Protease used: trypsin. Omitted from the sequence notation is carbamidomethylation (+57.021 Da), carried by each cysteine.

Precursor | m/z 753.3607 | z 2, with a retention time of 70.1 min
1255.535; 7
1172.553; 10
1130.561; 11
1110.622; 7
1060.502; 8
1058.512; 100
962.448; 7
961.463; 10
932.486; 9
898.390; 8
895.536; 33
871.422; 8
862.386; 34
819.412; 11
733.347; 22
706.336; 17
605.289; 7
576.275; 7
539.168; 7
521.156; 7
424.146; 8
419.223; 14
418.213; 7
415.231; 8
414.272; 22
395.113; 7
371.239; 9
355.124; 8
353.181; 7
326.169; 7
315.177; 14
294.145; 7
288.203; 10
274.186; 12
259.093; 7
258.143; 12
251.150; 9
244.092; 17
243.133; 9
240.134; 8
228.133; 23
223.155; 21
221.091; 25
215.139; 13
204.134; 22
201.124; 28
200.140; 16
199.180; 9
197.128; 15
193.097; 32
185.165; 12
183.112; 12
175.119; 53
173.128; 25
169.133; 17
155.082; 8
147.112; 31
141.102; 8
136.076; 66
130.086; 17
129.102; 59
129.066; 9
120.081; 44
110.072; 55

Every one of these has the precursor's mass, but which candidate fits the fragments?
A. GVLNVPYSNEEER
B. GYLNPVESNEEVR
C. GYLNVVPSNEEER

Answer B: GYLNPVESNEEVR. Series b and y, matched ions: 1 for A, 8 for B and 4 for C.

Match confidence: 0.90
Fragment assignments:
m/z 136.076: Y immonium
m/z 175.119: y1
m/z 193.097: a2
m/z 221.091: b2
m/z 274.186: y2
m/z 326.169: PVE internal
m/z 733.347: y6
m/z 862.386: y7
m/z 961.463: y8
m/z 1058.512: y9
m/z 1172.553: y10